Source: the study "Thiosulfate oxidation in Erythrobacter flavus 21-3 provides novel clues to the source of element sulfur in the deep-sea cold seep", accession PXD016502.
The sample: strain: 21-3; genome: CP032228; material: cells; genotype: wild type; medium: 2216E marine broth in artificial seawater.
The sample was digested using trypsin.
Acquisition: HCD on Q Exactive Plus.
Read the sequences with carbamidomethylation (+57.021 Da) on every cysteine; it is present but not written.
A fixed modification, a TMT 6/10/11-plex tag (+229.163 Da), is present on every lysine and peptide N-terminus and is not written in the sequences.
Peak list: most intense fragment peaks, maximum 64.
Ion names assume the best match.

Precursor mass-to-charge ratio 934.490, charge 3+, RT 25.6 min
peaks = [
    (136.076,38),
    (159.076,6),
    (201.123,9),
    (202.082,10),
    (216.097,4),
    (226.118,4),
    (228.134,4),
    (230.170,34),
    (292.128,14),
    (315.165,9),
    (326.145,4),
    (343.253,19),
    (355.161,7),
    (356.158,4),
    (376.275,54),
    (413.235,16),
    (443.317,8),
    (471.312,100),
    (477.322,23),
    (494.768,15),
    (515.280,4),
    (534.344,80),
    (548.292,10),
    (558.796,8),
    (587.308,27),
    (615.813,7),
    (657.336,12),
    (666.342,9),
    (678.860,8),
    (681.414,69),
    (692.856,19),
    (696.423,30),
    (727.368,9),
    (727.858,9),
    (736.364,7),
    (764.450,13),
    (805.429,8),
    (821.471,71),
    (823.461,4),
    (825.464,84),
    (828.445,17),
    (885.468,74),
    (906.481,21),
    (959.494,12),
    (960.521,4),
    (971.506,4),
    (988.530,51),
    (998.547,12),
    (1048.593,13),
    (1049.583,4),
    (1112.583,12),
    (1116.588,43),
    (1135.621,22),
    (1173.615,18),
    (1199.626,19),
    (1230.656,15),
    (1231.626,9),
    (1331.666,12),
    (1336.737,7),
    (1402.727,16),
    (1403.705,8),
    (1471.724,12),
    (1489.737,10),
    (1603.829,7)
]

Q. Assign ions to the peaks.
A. 376.28 y1 +K | 477.32 y2 +T | 534.34 y3 +G | 681.41 y4 +F | 828.45 y5 +M(+15.99) | 885.47 y6 +G | 998.55 y7 +L | 1112.58 y8 +N | 1199.63 y9 +S | 343.25 b1 +L | 471.31 b2 +Q | 696.42 b4 +PQ | 825.46 b5 +E | 988.53 b6 +Y | 1116.59 b7 +Q | 1173.62 b8 +G | 1331.67 b10 +GT | 1402.73 b11 +A | 1489.74 b12 +S | 764.45 y5-CH4SO | 821.47 y6-CH4SO | 1048.59 y8-CH4SO | 548.29 y8-NH3^2+ | 1135.62 y9-CH4SO | 971.51 b6-NH3 | 1471.72 b12-H2O | 443.32 a2 | 159.08 int(GT) | 201.12 int(SL) | 202.08 int(SN) | 216.10 int(GGT) | 226.12 int(QP) | 228.13 int(NL) | 292.13 int(YQ) | 315.17 int(LSN) | 355.16 int(PQE) | 136.08 imm(Y) | 230.17 cleaved tag

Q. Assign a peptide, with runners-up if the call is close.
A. LQPQEYQGGTASLSNLGM(+15.99)FGTK - 99%

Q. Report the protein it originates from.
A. Acetyltransferase component of pyruvate dehydrogenase complex (EKJ_17380, A0A3T1CIT7), residues 355 to 376; the same sequence is also encoded elsewhere (other genes: 1).

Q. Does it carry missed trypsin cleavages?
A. Missed cleavages: none.